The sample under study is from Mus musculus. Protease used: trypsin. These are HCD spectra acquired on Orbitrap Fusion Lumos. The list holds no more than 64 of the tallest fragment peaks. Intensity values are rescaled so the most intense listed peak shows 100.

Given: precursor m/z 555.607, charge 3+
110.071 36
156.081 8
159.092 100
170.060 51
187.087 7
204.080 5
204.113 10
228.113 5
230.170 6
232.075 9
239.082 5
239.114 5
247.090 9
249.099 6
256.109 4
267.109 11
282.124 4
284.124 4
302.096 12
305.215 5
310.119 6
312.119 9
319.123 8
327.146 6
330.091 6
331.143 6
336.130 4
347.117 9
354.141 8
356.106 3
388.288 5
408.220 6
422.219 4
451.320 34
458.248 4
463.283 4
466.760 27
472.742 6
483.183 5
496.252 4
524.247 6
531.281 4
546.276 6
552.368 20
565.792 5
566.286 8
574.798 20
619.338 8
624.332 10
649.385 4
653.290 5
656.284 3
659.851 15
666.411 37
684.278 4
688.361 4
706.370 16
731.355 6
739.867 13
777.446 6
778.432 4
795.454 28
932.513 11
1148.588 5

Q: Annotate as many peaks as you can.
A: 451.320 [y1], 552.368 [y2], 666.411 [y3], 795.454 [y4], 932.513 [y5], 466.760 [y5++], 531.281 [y6++], 1148.588 [y7], 574.798 [y7++], 624.332 [y8++], 659.851 [y9++], 739.867 [y10++], 347.117 [b2], 649.385 [y3-NH3], 777.446 [y4-H2O], 778.432 [y4-NH3], 458.248 [y5-NH3++], 565.792 [y7-H2O++], 566.286 [y7-NH3++], 731.355 [y10-NH3++], 319.123 [a2], 204.080 [int(C[Carbamidomethyl]A-CO)], 232.075 [int(C[Carbamidomethyl]A)], 239.114 [int(EH-CO)], 249.099 [int(EH-H2O)], 267.109 [int(EH)], 331.143 [int(C[Carbamidomethyl]AV)], 336.130 [int(SEH-H2O)], 354.141 [int(SEH)], 483.183 [int(SEHE)], 110.071 [H immonium], 159.092 [W immonium], 305.215 [tag ion]

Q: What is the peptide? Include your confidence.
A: WC[Carbamidomethyl]AVSEHENTK[TMTpro]
Estimated confidence: secure, 99%

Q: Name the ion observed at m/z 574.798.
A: What appears at m/z 574.798 is y7++, namely the last 7 residues (SEHENTK), charge 2+.

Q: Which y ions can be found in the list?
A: y1, y2, y3, y4, y5, y6, y7, y8, y9 and y10.

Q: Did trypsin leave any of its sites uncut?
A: Zero.